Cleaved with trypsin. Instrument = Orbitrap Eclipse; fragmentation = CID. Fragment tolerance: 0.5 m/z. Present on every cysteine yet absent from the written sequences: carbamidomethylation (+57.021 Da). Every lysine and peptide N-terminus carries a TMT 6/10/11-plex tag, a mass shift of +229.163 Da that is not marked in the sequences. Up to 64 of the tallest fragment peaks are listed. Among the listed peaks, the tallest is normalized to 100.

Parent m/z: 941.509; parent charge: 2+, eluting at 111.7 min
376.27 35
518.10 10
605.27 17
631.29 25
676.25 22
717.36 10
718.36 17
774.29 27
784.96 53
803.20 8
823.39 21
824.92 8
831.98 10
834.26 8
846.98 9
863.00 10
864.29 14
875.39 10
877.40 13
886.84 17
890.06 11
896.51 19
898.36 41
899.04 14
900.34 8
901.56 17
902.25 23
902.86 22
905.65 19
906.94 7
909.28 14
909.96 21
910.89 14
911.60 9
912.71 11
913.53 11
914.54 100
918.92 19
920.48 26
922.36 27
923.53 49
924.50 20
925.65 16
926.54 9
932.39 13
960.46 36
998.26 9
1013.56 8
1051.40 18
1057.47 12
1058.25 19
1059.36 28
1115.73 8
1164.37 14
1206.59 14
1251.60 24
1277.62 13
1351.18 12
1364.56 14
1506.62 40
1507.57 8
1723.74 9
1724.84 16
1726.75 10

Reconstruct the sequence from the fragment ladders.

Precursor at m/z 941.509 and 2+, hence neutral mass 1881.003 Da.

y ladder, starting at 19.018 for water plus a proton, read from the C-terminus:
y1 376.27: +357.25 = K(+229.16)
y3 605.27: +229.00 = a gap (could be D + N, or Q + T, in either order)
y4 676.25: +70.98 = A
y5 823.39: +147.14 = F
y6 922.36: +98.97 = V
y7 1051.40: +129.04 = E
y8 1164.37: +112.97 = L/I
y9 1251.60: +87.23 = S
y10 1364.56: +112.96 = L/I
From the last y ion to the whole peptide (MH+): 517.45 = a gap (could be C(+57.02) + Q, after taking off the terminal +229.16, in either order)

b series, N-terminal end first, starting from the mass of a proton (1.007):
b2 518.10: +517.09 = a gap (could be C(+57.02) + Q, after taking off the terminal +229.16, in either order)
b3 631.29: +113.19 = L/I
b4 718.36: +87.07 = S
b6 960.46: +242.10 = a gap (could be E + L/I, or N + Q, in either order)
b7 1059.36: +98.90 = V
b8 1206.59: +147.23 = F
b9 1277.62: +71.03 = A
b11 1506.62: +229.00 = a gap (could be D + N, or Q + T, in either order)
Last b ion to whole peptide (MH+, less water): 357.38 = K(+229.16)

Together the steps give <517.09>LSLEVFA<229.00>K, with each open stretch written as its mass. L is written for L/I.

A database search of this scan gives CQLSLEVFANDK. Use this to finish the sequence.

The gap of 517.09 is [TMT6plex]-C[Carbamidomethyl]Q, calculated 517.252.
The gap of 229.00 is ND, calculated 229.070.
The whole peptide comes to 1881.007 Da, against 1881.003 measured.

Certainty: 99%
Assignments: 376.27 (y1), 518.10 (b2), 605.27 (y3), 631.29 (b3), 676.25 (y4), 718.36 (b4), 823.39 (y5), 922.36 (y6), 932.39 (p-18^2), 960.46 (b6), 1051.40 (y7), 1059.36 (b7), 1164.37 (y8), 1206.59 (b8), 1251.60 (y9), 1277.62 (b9), 1364.56 (y10), 1506.62 (b11), 1507.57 (b11 M+1)